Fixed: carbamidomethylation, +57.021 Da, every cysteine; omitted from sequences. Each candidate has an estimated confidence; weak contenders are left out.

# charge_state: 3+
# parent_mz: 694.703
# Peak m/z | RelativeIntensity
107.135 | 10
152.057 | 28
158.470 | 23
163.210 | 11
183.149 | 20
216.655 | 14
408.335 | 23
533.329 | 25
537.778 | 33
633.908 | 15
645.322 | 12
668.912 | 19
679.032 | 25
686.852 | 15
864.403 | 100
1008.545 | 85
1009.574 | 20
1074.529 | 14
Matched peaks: 864.403 y9; 1008.545 b10; 537.778 y11²⁺; 1074.529 y11
Plausible peptides:
1. IRTQGLGPANPIASNSTAEGK (uncertain)
Measured neutral mass: 2081.087 Da

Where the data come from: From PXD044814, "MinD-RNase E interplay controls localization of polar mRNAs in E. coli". Sample species: Escherichia coli. The study asks which proteins localize E. coli mRNAs to the cell poles. Polar transcripts tagged with MS2 binding sites, or an untagged binding-site control, were expressed in a minicell-producing strain. Proteins bound to MS2-GFP were pulled down from purified minicells with anti-GFP and identified by LC-MS/MS. Sample conditions: strain: chi1488 (minicell-producing); material: minicells (cell poles); extract: anti-GFP pull-down of MS2-GFP-bound RNA, on-bead tryptic digest. The digesting enzyme was trypsin. For these measurements the instrument was Q Exactive Plus. Fragment m/z values are singly charged equivalents where a charge could be assigned, and as recorded otherwise.